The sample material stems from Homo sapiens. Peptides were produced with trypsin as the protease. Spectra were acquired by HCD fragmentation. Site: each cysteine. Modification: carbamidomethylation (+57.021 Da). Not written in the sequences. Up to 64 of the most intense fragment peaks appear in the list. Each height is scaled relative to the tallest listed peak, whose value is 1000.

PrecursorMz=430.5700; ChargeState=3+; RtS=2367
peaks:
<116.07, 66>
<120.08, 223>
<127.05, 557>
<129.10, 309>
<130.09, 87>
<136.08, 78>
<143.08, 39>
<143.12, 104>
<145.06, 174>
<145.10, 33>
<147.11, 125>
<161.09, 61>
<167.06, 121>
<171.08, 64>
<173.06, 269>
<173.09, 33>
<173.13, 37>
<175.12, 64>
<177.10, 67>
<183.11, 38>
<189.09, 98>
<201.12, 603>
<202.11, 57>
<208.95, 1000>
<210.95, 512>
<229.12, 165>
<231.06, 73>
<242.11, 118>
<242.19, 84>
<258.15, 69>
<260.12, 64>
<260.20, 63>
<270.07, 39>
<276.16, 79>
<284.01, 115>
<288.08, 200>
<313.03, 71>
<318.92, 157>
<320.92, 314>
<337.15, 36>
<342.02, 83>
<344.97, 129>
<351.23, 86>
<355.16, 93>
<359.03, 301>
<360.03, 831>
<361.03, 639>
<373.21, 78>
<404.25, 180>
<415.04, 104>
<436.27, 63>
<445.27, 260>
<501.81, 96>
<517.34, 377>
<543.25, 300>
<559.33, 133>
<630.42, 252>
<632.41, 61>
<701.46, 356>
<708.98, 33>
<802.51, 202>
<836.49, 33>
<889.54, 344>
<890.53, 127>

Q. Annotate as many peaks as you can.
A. 147.11 y(1), 276.16 y(2), 404.25 y(3), 517.34 y(4), 630.42 y(5), 701.46 y(6), 351.23 y(6)^2+, 802.51 y(7), 889.54 y(8), 445.27 y(8)^2+, 501.81 y(9)^2+, 559.33 y(10)^2+, 173.06 b(2), 288.08 b(3), 129.10 y(1)-18, 130.09 y(1)-17, 258.15 y(2)-18, 436.27 y(8)-18^2+, 270.07 b(3)-18, 145.06 a(2), 242.11 int. STA-18, 260.12 int. STA, 373.21 int. LSTA

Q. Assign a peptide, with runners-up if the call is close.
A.
* GDDLSTAILKQ(+0.98)K, probability 0.99

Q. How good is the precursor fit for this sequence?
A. Compared with the calculated m/z (430.5698), the error amounts to +0.6 ppm.

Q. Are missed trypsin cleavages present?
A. Total missed: 1 (after K10).

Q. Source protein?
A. Transitional endoplasmic reticulum ATPase (VCP, P55072), residues 9 to 20.

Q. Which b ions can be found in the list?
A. b2 and b3.